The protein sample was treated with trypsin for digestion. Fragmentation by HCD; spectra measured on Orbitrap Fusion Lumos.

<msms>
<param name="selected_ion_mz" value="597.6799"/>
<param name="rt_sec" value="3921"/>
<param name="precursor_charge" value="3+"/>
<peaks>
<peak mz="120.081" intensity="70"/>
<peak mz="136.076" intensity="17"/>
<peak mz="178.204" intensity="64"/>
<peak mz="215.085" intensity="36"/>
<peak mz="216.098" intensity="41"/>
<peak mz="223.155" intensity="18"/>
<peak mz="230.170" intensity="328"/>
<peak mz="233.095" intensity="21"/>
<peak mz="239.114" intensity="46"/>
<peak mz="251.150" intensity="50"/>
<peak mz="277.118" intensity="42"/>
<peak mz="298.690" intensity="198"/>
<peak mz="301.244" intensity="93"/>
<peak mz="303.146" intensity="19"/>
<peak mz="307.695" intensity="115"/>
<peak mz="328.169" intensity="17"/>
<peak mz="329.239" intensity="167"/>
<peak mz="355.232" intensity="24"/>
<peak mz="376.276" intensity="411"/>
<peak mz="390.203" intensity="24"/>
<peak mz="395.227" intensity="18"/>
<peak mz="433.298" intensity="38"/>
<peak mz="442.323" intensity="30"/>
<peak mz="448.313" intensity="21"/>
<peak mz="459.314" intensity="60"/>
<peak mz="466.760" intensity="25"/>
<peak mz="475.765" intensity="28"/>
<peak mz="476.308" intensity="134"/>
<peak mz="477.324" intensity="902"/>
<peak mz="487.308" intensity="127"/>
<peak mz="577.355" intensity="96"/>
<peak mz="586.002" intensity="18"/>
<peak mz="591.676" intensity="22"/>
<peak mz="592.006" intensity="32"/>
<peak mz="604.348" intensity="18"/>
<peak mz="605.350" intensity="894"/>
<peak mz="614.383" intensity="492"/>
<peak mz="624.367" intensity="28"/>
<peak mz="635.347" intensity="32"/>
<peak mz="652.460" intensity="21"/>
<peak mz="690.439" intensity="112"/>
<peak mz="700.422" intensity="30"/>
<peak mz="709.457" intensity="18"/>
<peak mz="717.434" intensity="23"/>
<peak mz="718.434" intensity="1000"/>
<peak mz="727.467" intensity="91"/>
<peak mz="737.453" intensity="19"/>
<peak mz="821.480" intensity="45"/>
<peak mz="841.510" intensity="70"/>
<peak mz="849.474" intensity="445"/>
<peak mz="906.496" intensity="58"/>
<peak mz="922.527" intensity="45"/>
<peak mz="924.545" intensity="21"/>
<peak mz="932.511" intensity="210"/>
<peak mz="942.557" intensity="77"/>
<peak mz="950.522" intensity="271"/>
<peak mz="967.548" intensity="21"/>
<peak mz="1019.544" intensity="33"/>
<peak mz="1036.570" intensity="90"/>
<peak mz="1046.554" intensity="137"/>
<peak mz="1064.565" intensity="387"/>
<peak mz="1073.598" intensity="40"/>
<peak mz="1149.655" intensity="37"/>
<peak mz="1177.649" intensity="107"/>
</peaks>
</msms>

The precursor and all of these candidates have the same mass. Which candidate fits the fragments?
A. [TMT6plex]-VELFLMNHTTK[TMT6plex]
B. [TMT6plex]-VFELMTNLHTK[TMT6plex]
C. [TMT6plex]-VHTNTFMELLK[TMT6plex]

[TMT6plex]-VFELMTNLHTK[TMT6plex], listed as B. The b and y ion matches total 5 for A, 16 for B and 2 for C.

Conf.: 99%
Peak assignments:
120.081 imm F
215.085 MT-H2O internal
216.098 TN internal
223.155 LH-CO internal
230.170 whole tag
233.095 MT internal
239.114 HT internal
251.150 LH internal
277.118 FE internal
298.690 y3-H2O++
301.244 a1
307.695 y3++
329.239 b1
355.232 y4-H2O++
376.276 y1
390.203 FEL internal
448.313 a2
459.314 y2-H2O
476.308 b2
477.324 y2
577.355 a3
591.676 precursor-H2O+++
592.006 precursor-NH3+++
605.350 b3
614.383 y3
690.439 a4
700.422 b4-H2O
709.457 y4-H2O
718.434 b4
727.467 y4
821.480 a5
841.510 y5
849.474 b5
922.527 a6
924.545 y6-H2O
932.511 b6-H2O
942.557 y6
950.522 b6
1036.570 a7
1046.554 b7-H2O
1064.565 b7
1073.598 y7
1149.655 a8
1177.649 b8